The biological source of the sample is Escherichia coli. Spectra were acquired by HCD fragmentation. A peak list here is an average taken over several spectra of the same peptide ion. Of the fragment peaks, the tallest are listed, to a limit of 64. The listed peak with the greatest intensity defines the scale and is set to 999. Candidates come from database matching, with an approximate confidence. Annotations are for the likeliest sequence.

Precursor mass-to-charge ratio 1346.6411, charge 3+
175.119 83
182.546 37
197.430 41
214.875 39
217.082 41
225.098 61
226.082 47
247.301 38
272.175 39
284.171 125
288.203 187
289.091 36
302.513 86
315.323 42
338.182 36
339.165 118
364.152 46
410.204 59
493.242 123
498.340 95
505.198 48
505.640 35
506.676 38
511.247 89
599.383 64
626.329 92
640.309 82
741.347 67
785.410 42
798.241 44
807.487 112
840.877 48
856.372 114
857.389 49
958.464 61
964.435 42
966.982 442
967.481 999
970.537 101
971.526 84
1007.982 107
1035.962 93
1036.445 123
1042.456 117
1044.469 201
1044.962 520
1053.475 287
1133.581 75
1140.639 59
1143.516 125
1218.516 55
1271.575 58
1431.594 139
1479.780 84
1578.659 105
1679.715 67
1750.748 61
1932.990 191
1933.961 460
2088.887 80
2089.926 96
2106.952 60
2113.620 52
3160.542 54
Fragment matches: 284.171 [y2], 626.329 [y5], 741.347 [y6], 856.372 [y7], 1042.456 [y8], 1143.516 [y9], 1271.575 [y10], 1431.594 [y11], 1578.659 [y12], 1679.715 [y13], 1750.748 [y14], 1053.475 [y17²⁺], 1932.990 [b17], 966.982 [b17²⁺], 2088.887 [y17-NH3], 1044.469 [y17-H2O²⁺], 1044.962 [y17-NH3²⁺], 958.464 [b17-NH3²⁺], 857.389 [y7 M+1], 967.481 [b17²⁺ M+1]
Suggested sequence: VAFQIINDELYLDGNARQNLATFC[+57.0215]QTWDDENVHK, probability 90%
PTMs: carbamidomethylation on C24
Matched intensity: 53%
Cleavages seen: 12 of 33
Order not fixed by the main ion series: V1-R17, Q18-L20, E30-V32, H33-K34